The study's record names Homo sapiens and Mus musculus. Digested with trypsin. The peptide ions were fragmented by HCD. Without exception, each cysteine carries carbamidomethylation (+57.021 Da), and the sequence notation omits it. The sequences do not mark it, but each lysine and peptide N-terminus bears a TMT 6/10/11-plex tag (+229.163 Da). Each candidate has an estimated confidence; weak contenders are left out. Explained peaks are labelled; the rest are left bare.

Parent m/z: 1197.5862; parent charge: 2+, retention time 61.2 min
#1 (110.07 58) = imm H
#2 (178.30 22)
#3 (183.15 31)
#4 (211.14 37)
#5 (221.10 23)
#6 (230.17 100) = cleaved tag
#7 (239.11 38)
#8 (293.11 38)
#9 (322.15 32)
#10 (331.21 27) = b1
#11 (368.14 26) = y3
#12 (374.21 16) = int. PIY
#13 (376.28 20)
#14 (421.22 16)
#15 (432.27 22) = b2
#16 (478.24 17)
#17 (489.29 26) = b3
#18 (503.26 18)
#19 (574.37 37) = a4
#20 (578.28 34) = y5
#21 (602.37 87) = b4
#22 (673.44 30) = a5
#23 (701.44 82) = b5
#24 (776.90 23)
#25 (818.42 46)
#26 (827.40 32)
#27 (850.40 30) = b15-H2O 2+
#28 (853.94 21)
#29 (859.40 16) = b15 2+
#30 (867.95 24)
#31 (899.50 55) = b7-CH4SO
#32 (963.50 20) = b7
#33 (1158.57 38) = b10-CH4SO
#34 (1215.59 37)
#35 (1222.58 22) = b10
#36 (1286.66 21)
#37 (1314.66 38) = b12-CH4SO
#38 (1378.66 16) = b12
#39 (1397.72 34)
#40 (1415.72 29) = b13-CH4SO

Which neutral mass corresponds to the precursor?
With 1.00728 as the proton mass, (m/z − 1.00728) × 2 = 2393.158 Da.

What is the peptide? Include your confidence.
TTGIVM[+15.9949]DSGDGVTHTVPIYEG
Match confidence: 0.99

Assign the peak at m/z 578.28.
mz=578.28; ion=y5; description=the last 5 residues (PIYEG), charge 1+

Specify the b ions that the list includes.
b1, b2, b3, b4, b5, b7, b10, b12 and b15.

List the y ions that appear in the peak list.
y3 and y5.